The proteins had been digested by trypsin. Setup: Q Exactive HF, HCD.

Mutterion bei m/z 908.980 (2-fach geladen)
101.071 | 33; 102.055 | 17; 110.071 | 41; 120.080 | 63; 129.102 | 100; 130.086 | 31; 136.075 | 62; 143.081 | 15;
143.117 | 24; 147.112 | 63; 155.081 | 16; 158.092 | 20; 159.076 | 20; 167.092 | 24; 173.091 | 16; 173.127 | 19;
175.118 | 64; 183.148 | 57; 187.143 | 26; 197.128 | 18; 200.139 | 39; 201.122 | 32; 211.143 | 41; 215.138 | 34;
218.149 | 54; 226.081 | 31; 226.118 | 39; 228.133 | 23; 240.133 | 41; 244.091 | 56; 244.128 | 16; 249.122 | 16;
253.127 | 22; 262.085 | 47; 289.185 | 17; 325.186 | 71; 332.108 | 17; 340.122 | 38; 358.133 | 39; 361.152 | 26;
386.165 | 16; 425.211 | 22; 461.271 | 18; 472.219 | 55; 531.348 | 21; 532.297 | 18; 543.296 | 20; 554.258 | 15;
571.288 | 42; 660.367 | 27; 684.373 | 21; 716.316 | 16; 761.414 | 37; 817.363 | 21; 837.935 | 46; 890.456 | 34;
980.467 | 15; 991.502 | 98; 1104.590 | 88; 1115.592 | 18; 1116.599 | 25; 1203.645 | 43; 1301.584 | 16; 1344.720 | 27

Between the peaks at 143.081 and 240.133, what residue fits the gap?
The step is 97.052; proline (P) has residue mass 97.053 and matches it.

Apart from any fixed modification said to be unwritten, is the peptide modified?
Yes: oxidation on M6.

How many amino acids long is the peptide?
It has 19 residues.

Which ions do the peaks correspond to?
y1 = 147.112; y2 = 218.149; y3 = 289.185; y5 = 461.271; y8 = 660.367; y9 = 761.414; y10 = 890.456; y11 = 991.502; y12 = 1104.590; y13 = 1203.645; y17^2 = 837.935; b2 = 143.081; b3 = 240.133; y1-H2O = 129.102; y1-NH3 = 130.086; y2-H2O = 200.139; y2-NH3 = 201.122; int AAT-H2O = 226.118; int AAT = 244.128; int PLN = 325.186; int NM[Oxidation]V = 361.152; int PLNM[Oxidation] = 472.219; int PLNM[Oxidation]V = 571.288; int PLNM[Oxidation]VI = 684.373; immonium E = 102.055

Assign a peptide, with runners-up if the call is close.
AAPLNM[Oxidation]VITETGAATAAAK
ID confidence: probable
Alternative assignments: none close

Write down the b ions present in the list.
b2 and b3.

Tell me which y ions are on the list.
y1, y2, y3, y5, y8, y9, y10, y11, y12, y13 and y17.

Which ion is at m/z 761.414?
What appears at m/z 761.414 is y9, namely the last 9 residues (TGAATAAAK), charge 1+.

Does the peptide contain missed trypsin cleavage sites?
The peptide contains none.